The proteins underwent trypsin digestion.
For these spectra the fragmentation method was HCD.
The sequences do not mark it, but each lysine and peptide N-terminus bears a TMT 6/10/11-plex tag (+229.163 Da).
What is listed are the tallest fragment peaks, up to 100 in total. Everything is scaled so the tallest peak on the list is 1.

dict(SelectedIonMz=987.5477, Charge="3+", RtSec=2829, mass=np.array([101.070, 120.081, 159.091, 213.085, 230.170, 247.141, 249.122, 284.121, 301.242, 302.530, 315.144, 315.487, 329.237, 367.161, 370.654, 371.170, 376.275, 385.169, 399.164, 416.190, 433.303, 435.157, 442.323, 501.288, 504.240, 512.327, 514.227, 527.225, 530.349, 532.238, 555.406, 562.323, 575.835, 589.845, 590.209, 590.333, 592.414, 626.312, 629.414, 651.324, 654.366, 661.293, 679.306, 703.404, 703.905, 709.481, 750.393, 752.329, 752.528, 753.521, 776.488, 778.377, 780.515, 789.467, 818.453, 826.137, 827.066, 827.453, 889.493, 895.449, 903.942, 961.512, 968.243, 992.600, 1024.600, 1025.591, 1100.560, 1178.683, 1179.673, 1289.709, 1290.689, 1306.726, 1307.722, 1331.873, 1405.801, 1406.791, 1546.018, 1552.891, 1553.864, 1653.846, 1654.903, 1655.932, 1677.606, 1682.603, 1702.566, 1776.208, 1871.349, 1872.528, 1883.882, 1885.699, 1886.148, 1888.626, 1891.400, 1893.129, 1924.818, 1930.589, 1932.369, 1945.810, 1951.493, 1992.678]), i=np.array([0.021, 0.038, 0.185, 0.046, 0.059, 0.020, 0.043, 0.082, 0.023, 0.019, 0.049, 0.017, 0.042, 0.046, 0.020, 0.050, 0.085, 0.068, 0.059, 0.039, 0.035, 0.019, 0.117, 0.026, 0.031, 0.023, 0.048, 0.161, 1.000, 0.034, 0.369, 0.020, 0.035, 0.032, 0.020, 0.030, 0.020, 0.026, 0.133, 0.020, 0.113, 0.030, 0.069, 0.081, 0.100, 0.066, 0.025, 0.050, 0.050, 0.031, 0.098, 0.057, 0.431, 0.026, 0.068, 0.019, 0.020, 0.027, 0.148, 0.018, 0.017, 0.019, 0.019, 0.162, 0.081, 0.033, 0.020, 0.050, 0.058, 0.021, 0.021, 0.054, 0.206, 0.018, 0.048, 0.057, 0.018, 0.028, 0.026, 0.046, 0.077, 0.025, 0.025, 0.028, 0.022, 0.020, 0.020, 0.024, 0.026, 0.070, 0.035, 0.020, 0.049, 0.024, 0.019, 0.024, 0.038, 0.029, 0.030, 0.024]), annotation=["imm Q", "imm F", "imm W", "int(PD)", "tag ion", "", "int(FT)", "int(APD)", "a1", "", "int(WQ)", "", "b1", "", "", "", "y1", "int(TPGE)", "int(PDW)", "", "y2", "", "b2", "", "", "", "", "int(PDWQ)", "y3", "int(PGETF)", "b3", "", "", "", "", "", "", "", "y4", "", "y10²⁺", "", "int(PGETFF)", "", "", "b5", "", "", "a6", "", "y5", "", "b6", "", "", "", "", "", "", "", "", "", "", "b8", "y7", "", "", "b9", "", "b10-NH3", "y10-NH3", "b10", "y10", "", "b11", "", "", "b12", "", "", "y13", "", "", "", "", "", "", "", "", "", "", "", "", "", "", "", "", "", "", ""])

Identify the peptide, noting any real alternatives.
- VLLPGAPDWQVFTPGETFFVPGK: fairly high